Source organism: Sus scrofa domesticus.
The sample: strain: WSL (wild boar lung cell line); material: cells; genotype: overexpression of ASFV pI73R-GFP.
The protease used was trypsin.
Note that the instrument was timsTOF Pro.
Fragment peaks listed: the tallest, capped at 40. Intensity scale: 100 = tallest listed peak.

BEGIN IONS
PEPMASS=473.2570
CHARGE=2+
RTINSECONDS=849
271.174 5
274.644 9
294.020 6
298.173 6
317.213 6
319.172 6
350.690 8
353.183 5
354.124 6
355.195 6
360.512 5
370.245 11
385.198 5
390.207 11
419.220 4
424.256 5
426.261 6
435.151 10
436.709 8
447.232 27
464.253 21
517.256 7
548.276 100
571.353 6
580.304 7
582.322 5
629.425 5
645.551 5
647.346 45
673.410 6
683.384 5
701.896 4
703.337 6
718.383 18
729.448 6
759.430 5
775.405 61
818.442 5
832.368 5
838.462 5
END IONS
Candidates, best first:
#1 GLGAVTGASGR, 99%
Mods: none; Molecular formula: C38H68N14O14; Monoisotopic mass: 944.5039 Da; Precursor mass error: -4.7 ppm; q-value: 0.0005; Observed mass: 944.499 Da
Fragment ions: 274.64 -> y6 2+, 319.17 -> y3, 350.69 -> y8-H2O 2+, 390.21 -> y4, 447.23 -> y5, 464.25 -> precursor-H2O 2+, 548.28 -> y6, 647.35 -> y7, 718.38 -> y8, 775.41 -> y9